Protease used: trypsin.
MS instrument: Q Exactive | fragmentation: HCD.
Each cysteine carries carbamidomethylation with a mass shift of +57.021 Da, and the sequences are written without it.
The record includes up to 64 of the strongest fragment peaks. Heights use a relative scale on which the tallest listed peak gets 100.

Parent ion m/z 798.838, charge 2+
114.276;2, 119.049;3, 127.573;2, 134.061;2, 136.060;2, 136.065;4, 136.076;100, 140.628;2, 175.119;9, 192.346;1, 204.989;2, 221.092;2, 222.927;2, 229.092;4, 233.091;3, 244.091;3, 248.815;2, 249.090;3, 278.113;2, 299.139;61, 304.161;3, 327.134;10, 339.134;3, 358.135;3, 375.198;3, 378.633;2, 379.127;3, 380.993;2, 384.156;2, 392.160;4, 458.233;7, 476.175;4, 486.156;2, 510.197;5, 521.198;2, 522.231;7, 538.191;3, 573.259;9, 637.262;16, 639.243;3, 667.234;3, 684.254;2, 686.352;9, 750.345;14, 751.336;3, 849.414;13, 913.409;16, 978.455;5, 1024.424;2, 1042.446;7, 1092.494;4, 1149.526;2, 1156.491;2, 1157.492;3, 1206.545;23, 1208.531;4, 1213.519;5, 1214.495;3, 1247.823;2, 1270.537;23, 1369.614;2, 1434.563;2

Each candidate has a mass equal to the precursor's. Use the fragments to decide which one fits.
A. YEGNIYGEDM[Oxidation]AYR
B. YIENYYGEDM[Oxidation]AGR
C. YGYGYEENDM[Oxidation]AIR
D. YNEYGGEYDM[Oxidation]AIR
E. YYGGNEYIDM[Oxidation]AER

Answer: E
Per candidate, the matched b and y ions number 1 for A, 1 for B, 5 for C, 4 for D and 14 for E.

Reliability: 99%
Annotation: imm. Y (136.076) | a2 (299.139) | y11-CH4SO (1206.545) | y11 (1270.537) | y5 (637.262) | y7 (913.409) | y6 (750.345) | y7-CH4SO (849.414) | b2 (327.134) | y5-CH4SO (573.259) | y1 (175.119) | y6-CH4SO (686.352) | y4-CH4SO (458.233) | y4 (522.231) | y8 (1042.446) | y10 (1213.519) | y8-CH4SO (978.455) | y9-CH4SO (1092.494) | int. YGGN (392.160) | int. GGN (229.092) | b6-NH3 (667.234) | b5-NH3 (538.191) | int. GGNE (358.135) | y2 (304.161) | int. NE (244.091) | y3 (375.198) | b3 (384.156) | int. YGG (278.113) | y9 (1156.491) | int. YG (221.092) | b6 (684.254)